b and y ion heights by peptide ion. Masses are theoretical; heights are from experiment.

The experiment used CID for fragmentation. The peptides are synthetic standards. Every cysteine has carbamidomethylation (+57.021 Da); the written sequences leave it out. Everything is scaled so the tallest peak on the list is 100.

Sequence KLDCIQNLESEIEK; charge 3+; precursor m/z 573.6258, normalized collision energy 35
```
179.110 : 1 [b3++]
195.123 : 1 [y3++]
242.186 : 2 [b2]
259.126 : 1 [b4++]
276.155 : 3 [y2]
303.161 : 1 [y5++]
315.668 : 3 [b5++]
357.213 : 4 [b3]
367.682 : 2 [y6++]
379.697 : 10 [b6++]
389.239 : 4 [y3]
424.224 : 8 [y7++]
436.718 : 21 [b7++]
481.245 : 7 [y8++]
493.260 : 47 [b8++]
517.244 : 9 [b4]
518.282 : 6 [y4]
545.275 : 12 [y9++]
557.782 : 18 [b9++]
601.298 : 5 [b10++]
601.817 : 5 [y10++]
605.314 : 49 [y5]
630.328 : 22 [b5]
665.819 : 2 [b11++]
681.832 : 2 [y11++]
722.361 : 4 [b12++]
734.357 : 100 [y6]
739.346 : 3 [y12++]
758.387 : 12 [b6]
786.882 : 13 [b13++]
795.888 : 1 [y13++]
847.441 : 12 [y7]
872.429 : 17 [b7]
961.484 : 18 [y8]
985.514 : 3 [b8]
1089.542 : 1 [y9]
1114.556 : 1 [b9]
1202.626 : 1 [y10]
1330.631 : 1 [b11]
```

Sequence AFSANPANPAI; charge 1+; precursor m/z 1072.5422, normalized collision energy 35
```
300.192 : 1 [y3]
306.145 : 1 [b3]
377.182 : 1 [b4]
414.235 : 3 [y4]
485.272 : 1 [y5]
491.225 : 5 [b5]
582.325 : 42 [y6]
588.278 : 5 [b6]
659.315 : 10 [b7]
696.367 : 11 [y7]
767.405 : 3 [y8]
773.358 : 100 [b8]
854.437 : 11 [y9]
870.410 : 7 [b9]
941.448 : 25 [b10]
1001.505 : 1 [y10]
```

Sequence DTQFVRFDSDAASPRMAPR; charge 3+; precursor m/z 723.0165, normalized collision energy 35
```
217.082 : 1 [b2]
272.172 : 2 [y2]
343.209 : 2 [y3]
345.140 : 1 [b3]
364.205 : 4 [y6++]
407.721 : 2 [y7++]
443.240 : 1 [y8++]
447.727 : 1 [b7++]
474.249 : 5 [y4]
478.758 : 100 [y9++]
492.209 : 2 [b4]
505.241 : 1 [b8++]
536.272 : 1 [y10++]
548.757 : 1 [b9++]
579.788 : 28 [y11++]
591.277 : 2 [b5]
606.270 : 1 [b10++]
630.350 : 1 [y5]
637.301 : 20 [y12++]
641.789 : 3 [b11++]
677.307 : 1 [b12++]
710.836 : 12 [y13++]
727.403 : 1 [y6]
747.378 : 2 [b6]
769.350 : 1 [b14++]
788.886 : 1 [y14++]
814.435 : 1 [y7]
838.420 : 1 [y15++]
847.400 : 2 [b15++]
885.472 : 2 [y8]
894.447 : 5 [b7]
911.954 : 1 [y16++]
912.920 : 1 [b16++]
948.439 : 8 [b17++]
956.509 : 1 [y9]
996.965 : 4 [b18++]
1009.474 : 19 [b8]
1071.536 : 1 [y10]
1096.506 : 7 [b9]
1158.568 : 1 [y11]
1211.533 : 38 [b10]
1273.595 : 1 [y12]
1282.570 : 1 [b11]
1353.607 : 1 [b12]
1440.639 : 1 [b13]
```

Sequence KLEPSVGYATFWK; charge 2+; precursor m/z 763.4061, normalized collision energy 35
```
242.186 : 3 [b2]
327.695 : 1 [b6++]
333.192 : 7 [y2]
356.205 : 1 [b7++]
371.229 : 20 [b3]
408.208 : 1 [y6++]
436.719 : 1 [y7++]
437.737 : 1 [b8++]
468.282 : 1 [b4]
473.256 : 1 [b9++]
480.261 : 6 [y3]
486.253 : 1 [y8++]
529.769 : 1 [y9++]
555.314 : 1 [b5]
578.295 : 6 [y10++]
581.308 : 7 [y4]
597.314 : 2 [b11++]
642.817 : 1 [y11++]
652.345 : 8 [y5]
654.382 : 8 [b6]
690.353 : 3 [b12++]
699.359 : 3 [y12++]
711.404 : 2 [b7]
815.409 : 5 [y6]
872.430 : 31 [y7]
874.467 : 4 [b8]
945.504 : 4 [b9]
971.499 : 6 [y8]
1046.552 : 6 [b10]
1058.531 : 5 [y9]
1155.583 : 100 [y10]
1193.620 : 15 [b11]
1284.626 : 24 [y11]
1379.699 : 8 [b12]
1397.710 : 16 [y12]
```

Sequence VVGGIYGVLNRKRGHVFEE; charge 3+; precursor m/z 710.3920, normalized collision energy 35
```
199.144 : 1 [b2]
256.166 : 1 [b3]
277.103 : 1 [y2]
313.187 : 1 [b4]
359.164 : 1 [y6++]
424.171 : 1 [y3]
426.271 : 1 [b5]
501.262 : 1 [y8++]
523.240 : 1 [y4]
579.312 : 1 [y9++]
589.334 : 1 [b6]
628.877 : 1 [b12++]
636.334 : 1 [y10++]
646.356 : 1 [b7]
660.299 : 1 [y5]
692.876 : 1 [y11++]
717.320 : 1 [y6]
735.439 : 1 [b14++]
742.410 : 1 [y12++]
745.424 : 1 [b8]
770.921 : 5 [y13++]
803.968 : 1 [b15++]
852.452 : 15 [y14++]
853.502 : 8 [b16++]
858.508 : 1 [b9]
873.421 : 1 [y7]
908.995 : 3 [y15++]
927.036 : 4 [b17++]
937.505 : 4 [y16++]
966.016 : 100 [y17++]
972.551 : 1 [b10]
991.558 : 2 [b18++]
1001.516 : 1 [y8]
1015.550 : 8 [y18++]
1128.652 : 1 [b11]
1157.617 : 1 [y9]
1256.747 : 1 [b12]
```

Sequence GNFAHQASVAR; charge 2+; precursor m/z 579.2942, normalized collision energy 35
```
172.072 : 3 [b2]
175.119 : 3 [y1]
246.156 : 6 [y2]
252.150 : 1 [y5++]
264.122 : 1 [b5++]
316.180 : 1 [y6++]
319.140 : 24 [b3]
328.151 : 1 [b6++]
345.224 : 13 [y3]
384.709 : 52 [y7++]
390.177 : 8 [b4]
407.186 : 1 [b8++]
420.228 : 21 [y8++]
432.257 : 23 [y4]
492.238 : 1 [b10++]
493.762 : 45 [y9++]
503.294 : 56 [y5]
527.236 : 32 [b5]
550.783 : 7 [y10++]
631.352 : 80 [y6]
655.295 : 25 [b6]
726.332 : 15 [b7]
768.411 : 100 [y7]
813.364 : 5 [b8]
839.448 : 34 [y8]
912.432 : 5 [b9]
983.469 : 10 [b10]
986.517 : 5 [y9]
```

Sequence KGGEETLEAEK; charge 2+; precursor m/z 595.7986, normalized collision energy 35
```
186.124 : 1 [b2]
243.145 : 1 [b3]
276.155 : 6 [y2]
295.163 : 1 [y5++]
347.193 : 29 [y3]
358.185 : 1 [b7++]
372.188 : 3 [b4]
410.208 : 1 [y7++]
422.706 : 1 [b8++]
458.225 : 6 [b9++]
476.235 : 9 [y4]
501.230 : 5 [b5]
503.240 : 1 [y9++]
522.746 : 1 [b10++]
589.319 : 5 [y5]
602.278 : 1 [b6]
690.367 : 18 [y6]
715.362 : 11 [b7]
819.409 : 16 [y7]
844.405 : 40 [b8]
915.442 : 23 [b9]
948.452 : 4 [y8]
1005.474 : 16 [y9]
1044.484 : 44 [b10]
1062.495 : 100 [y10]
```

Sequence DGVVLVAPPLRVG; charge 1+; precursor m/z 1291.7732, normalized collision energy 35
```
371.193 : 1 [b4]
444.293 : 1 [y4]
484.277 : 1 [b5]
541.346 : 1 [y5]
583.345 : 1 [b6]
638.398 : 6 [y6]
654.382 : 1 [b7]
709.436 : 2 [y7]
751.435 : 1 [b8]
808.504 : 1 [y8]
848.488 : 1 [b9]
921.588 : 1 [y9]
961.572 : 1 [b10]
1020.656 : 1 [y10]
1117.673 : 5 [b11]
1119.725 : 1 [y11]
1176.746 : 100 [y12]
1216.741 : 4 [b12]
```

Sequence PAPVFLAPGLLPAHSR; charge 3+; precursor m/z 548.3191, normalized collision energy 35
```
169.097 : 5 [b2]
175.119 : 1 [y1]
200.109 : 1 [y3++]
235.627 : 1 [y4++]
262.151 : 1 [y2]
266.150 : 1 [b3]
284.154 : 8 [y5++]
340.696 : 2 [y6++]
365.218 : 2 [b4]
397.238 : 1 [y7++]
399.210 : 1 [y3]
425.748 : 1 [y8++]
470.247 : 2 [y4]
474.275 : 25 [y9++]
509.793 : 11 [y10++]
512.287 : 4 [b5]
566.335 : 4 [y11++]
567.300 : 31 [y5]
625.371 : 12 [b6]
639.870 : 21 [y12++]
680.384 : 6 [y6]
689.404 : 2 [y13++]
691.403 : 2 [b14++]
696.408 : 10 [b7]
734.919 : 1 [b15++]
737.930 : 100 [y14++]
773.449 : 3 [y15++]
793.461 : 2 [b8]
793.468 : 2 [y7]
850.482 : 4 [b9]
850.489 : 4 [y8]
947.542 : 6 [y9]
963.566 : 7 [b10]
1018.579 : 1 [y10]
1076.650 : 2 [b11]
1131.663 : 1 [y11]
1244.740 : 1 [b13]
1278.732 : 1 [y12]
```

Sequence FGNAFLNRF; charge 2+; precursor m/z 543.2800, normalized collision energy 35
```
166.086 : 2 [y1]
205.097 : 5 [b2]
275.161 : 1 [y4++]
319.140 : 20 [b3]
322.187 : 9 [y2]
348.695 : 1 [y5++]
384.214 : 2 [y6++]
390.177 : 34 [b4]
436.230 : 45 [y3]
441.235 : 8 [y7++]
460.741 : 14 [b8++]
469.746 : 3 [y8++]
537.246 : 1 [b5]
549.314 : 72 [y4]
650.330 : 9 [b6]
696.383 : 100 [y5]
764.373 : 1 [b7]
767.420 : 22 [y6]
881.463 : 9 [y7]
920.474 : 4 [b8]
938.484 : 6 [y8]
```

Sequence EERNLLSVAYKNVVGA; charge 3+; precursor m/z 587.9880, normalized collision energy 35
```
208.100 : 1 [b3++]
246.145 : 4 [y3]
259.092 : 1 [b2]
265.122 : 1 [b4++]
294.179 : 1 [y6++]
321.664 : 1 [b5++]
345.213 : 1 [y4]
375.711 : 1 [y7++]
378.206 : 2 [b6++]
411.229 : 1 [y8++]
415.194 : 1 [b3]
421.722 : 1 [b7++]
459.256 : 4 [y5]
460.764 : 2 [y9++]
471.256 : 10 [b8++]
504.280 : 2 [y10++]
506.775 : 21 [b9++]
529.237 : 1 [b4]
560.822 : 1 [y11++]
588.306 : 1 [b10++]
617.364 : 1 [y12++]
642.321 : 1 [b5]
652.354 : 8 [b11++]
709.375 : 5 [b12++]
750.414 : 22 [y7]
752.436 : 1 [y14++]
755.405 : 4 [b6]
758.910 : 38 [b13++]
808.444 : 100 [b14++]
816.957 : 1 [y15++]
821.452 : 13 [y8]
836.954 : 18 [b15++]
842.437 : 2 [b7]
920.520 : 1 [y9]
941.505 : 2 [b8]
1007.552 : 2 [y10]
1012.542 : 2 [b9]
1120.636 : 1 [y11]
1175.605 : 2 [b10]
1303.700 : 1 [b11]
```